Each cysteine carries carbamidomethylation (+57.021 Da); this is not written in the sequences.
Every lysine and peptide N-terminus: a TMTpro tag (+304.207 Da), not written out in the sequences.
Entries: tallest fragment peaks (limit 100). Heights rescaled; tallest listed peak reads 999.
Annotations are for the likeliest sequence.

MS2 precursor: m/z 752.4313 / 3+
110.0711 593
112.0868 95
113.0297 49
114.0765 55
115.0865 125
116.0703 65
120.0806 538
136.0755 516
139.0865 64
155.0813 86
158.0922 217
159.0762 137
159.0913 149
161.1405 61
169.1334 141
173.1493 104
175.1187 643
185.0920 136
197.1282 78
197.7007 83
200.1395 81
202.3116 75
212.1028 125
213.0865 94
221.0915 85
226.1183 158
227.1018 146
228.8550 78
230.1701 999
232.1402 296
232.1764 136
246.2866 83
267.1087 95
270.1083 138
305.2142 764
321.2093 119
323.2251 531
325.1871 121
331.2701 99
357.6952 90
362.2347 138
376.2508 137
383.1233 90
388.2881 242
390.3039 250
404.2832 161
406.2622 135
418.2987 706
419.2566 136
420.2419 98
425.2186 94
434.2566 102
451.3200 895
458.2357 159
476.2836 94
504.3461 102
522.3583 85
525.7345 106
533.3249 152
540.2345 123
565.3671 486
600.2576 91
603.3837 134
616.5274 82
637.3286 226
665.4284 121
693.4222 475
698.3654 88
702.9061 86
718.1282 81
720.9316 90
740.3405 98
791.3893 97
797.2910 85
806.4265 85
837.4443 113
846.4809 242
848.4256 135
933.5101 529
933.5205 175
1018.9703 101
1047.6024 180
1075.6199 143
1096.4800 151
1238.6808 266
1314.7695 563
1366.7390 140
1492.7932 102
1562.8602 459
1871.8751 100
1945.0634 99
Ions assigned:
ion	m/z
y1 +R	175.1187
y2 +G	232.1402
y4 +PE	458.2357
y7 +GQK	1075.6199
y8 +Y	1238.6808
y9 +Q	1366.7390
y11 +PV	1562.8602
b1 +L	418.2987
b2 +F	565.3671
b3 +Q	693.4222
y1-NH3	158.0922
y12-NH3^2+	837.4443
a1	390.3039
a3	665.4284
int QPV	325.1871
R-NH3 immonium	112.0868
F immonium	120.0806
Y immonium	136.0755
cleaved tag	305.2142
Peptide matches:
#1 LFQPVQYGQKPEGR [99%]
Mass error: +0.1 ppm
Matched intensity: 36%
Backbone bonds with an ion: 9 of 13
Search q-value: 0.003
From protein: E1A-binding protein p400 (Ep400, Q8CHI8)
Organism: Mus musculus

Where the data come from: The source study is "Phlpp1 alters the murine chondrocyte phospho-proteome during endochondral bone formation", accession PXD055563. Sample species: Mus musculus. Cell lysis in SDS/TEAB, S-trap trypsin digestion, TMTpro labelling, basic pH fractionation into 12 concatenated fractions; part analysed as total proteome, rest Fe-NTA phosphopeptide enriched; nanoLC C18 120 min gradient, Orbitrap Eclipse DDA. Recorded for this sample: material: chondrocytes; extract: total protein (unenriched); fraction: 08. Peptides were generated by digestion with trypsin.